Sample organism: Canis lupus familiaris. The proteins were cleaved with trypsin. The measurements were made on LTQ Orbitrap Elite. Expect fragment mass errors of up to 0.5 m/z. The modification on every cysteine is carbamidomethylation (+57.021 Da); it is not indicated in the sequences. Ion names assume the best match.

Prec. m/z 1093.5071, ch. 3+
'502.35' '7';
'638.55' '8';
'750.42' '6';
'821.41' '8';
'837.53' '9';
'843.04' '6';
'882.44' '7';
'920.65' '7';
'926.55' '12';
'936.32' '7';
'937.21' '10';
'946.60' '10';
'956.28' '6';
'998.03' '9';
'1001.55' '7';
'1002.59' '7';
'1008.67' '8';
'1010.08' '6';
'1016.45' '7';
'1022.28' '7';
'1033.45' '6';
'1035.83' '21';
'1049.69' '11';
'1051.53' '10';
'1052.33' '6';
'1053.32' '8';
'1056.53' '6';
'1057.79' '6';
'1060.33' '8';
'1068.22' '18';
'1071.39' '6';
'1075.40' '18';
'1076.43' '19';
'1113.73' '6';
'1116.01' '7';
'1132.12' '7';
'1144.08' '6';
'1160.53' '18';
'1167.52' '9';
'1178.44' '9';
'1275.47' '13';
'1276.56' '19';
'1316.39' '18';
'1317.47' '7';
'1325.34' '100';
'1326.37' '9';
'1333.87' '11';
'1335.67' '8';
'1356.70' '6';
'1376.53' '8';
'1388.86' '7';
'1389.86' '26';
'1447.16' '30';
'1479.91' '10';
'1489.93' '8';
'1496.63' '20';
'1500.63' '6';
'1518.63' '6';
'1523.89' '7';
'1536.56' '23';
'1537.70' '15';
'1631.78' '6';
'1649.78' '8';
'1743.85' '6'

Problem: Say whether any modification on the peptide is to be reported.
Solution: Nope.

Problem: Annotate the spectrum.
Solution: 750.42 [y6], 837.53 [y7 +S], 1160.53 [y9 +CY], 1275.47 [y10 +D], 638.55 [y10^2], 1376.53 [y11 +T], 1536.56 [y12 +C], 1649.78 [y13 +L], 1068.22 [y17^2], 1132.12 [y18^2 +K], 1167.52 [y19^2 +A], 1276.56 [y21^2 +FA], 1325.34 [y22^2 +P], 1496.63 [y25^2 +VDK], 998.03 [y25^3], 1035.83 [y26^3 +L], 502.35 [b5], 1016.45 [b10], 1388.86 [b13 +KED], 1002.59 [b18^2], 1060.33 [b19^2 +D], 1333.87 [b23^2], 1479.91 [b25^2 +EY], 1518.63 [y12-H2O], 1631.78 [y13-H2O], 937.21 [y15-H2O^2], 926.55 [y23^3 or b24-H2O^3], 1537.70 [y12+i]

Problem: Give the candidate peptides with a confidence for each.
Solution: SSLVDKPFAAKEDQLLCTDCYSHEYSSK
Confidence in the match: confident
Lower-ranked matches: none close

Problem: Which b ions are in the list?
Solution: b5, b10, b13, b18, b19, b23 and b25.